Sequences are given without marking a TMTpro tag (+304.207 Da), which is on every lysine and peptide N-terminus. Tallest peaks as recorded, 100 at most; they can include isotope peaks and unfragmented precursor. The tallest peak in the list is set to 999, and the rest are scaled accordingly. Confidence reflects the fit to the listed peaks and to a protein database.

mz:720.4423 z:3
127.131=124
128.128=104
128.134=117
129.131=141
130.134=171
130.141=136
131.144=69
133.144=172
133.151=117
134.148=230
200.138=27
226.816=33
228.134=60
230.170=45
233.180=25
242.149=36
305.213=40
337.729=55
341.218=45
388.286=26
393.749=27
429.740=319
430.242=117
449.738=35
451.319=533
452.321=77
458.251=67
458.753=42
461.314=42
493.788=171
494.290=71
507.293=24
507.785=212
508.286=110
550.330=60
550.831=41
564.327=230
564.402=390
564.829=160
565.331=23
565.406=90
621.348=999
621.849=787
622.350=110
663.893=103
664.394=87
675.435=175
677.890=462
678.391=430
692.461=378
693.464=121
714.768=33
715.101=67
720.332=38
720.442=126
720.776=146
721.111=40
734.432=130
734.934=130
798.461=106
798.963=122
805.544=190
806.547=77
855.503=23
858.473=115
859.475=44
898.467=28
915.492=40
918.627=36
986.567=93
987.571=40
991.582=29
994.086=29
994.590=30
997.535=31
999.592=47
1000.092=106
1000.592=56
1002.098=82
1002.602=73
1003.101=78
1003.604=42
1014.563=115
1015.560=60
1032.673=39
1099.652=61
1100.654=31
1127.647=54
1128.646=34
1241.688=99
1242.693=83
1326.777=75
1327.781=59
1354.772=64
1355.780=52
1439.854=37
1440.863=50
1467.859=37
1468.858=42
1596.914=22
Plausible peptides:
* RPANDGVINLIQIK, 0.99
Molecular formula: C84[13C]14H169N23[15N]4O26; Mass error: -1.5 ppm; Cleavages seen: 10 of 13; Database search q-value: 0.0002; Organism: Bdellovibrio bacteriovorus; Observed mass: 2158.305 Da
Matched peaks:
reporter: 127.13
reporter: 128.13
reporter: 128.13
reporter: 129.13
reporter: 130.13
reporter: 130.14
reporter: 131.14
reporter: 133.14
reporter: 133.15
reporter: 134.15
internal IN-CO: 200.14
internal IN: 228.13
internal IQ: 242.15
whole tag: 305.21
internal INL: 341.22
b(5)^2: 429.74
b(5)^2+i: 430.24
b(6)-NH3^2: 449.74
y(1): 451.32
y(1)+i: 452.32
b(6)^2: 458.25
b(6)^2+i: 458.75
b(1): 461.31
b(7)^2: 507.79
b(7)^2+i: 508.29
b(8)^2: 564.33
y(2): 564.40
b(8)^2+i: 564.83
b(8)^2+2i: 565.33
y(2)+i: 565.41
b(9)^2: 621.35
b(9)^2+i: 621.85
b(9)^2+2i: 622.35
y(3)-NH3: 675.44
b(10)^2: 677.89
b(10)^2+i: 678.39
y(3): 692.46
y(3)+i: 693.46
prec-NH3^3: 714.77
prec-NH3^3+i: 715.10
prec^3: 720.44
prec^3+i: 720.78
prec^3+2i: 721.11
b(11)^2: 734.43
b(11)^2+i: 734.93
b(12)^2: 798.46
b(12)^2+i: 798.96
y(4): 805.54
y(4)+i: 806.55
b(5): 858.47
b(5)+i: 859.48
b(6)-NH3: 898.47
b(6): 915.49
y(5): 918.63
a(7): 986.57
a(7)+i: 987.57
b(7)-NH3: 997.54
b(7): 1014.56
b(7)+i: 1015.56
y(6): 1032.67
a(8): 1099.65
a(8)+i: 1100.65
b(8): 1127.65
b(8)+i: 1128.65
b(9): 1241.69
b(9)+i: 1242.69
a(10): 1326.78
a(10)+i: 1327.78
b(10): 1354.77
b(10)+i: 1355.78
a(11): 1439.85
a(11)+i: 1440.86
b(11): 1467.86
b(11)+i: 1468.86

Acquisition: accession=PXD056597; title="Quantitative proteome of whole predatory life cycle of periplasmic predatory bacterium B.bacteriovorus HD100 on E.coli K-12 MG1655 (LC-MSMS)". Material from Bdellovibrio bacteriovorus HD100 was analysed. Conditions of this sample: strain: HD100 and K-12 MG1655; material: cell pellet; genotype: wild type; medium: Ca/HEPES buffer. The protease used was trypsin. Which instrument? Orbitrap Fusion Lumos.